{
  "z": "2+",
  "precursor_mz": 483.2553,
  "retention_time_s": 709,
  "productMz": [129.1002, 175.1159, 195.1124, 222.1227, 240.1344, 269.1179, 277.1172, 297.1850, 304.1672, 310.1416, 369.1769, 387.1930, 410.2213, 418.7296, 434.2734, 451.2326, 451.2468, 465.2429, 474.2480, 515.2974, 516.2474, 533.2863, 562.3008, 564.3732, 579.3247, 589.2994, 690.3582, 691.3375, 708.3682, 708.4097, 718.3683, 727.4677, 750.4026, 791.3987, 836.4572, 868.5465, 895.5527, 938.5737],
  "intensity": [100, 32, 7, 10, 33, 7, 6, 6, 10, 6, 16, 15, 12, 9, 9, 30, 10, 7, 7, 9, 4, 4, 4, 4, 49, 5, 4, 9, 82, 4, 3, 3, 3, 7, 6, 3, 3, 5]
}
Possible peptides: {"(ac)-SKEKFER": "very high, 99%"}
Elemental formula: C42H68N12O14
Precursor error: -1.8 ppm
Share of listed intensity explained: 61%
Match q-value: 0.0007
Organism: Escherichia coli
Measured neutral mass: 964.496 Da
Order taken from the database: none
Interpreted peaks:
175.12  y1
240.13  b2-18
277.12  int. FE
304.17  y2
369.18  b3-18
387.19  b3
410.22  y6-17(2+)
418.73  y6(2+)
451.23  y3
474.25  parent-18(2+)
562.30  y4-17
579.32  y4
690.36  y5-18
691.34  y5-17
708.37  y5
791.40  b6
836.46  y6

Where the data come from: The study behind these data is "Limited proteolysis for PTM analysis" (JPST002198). Protein cleavage by trypsin. Instrument: TripleTOF 5600.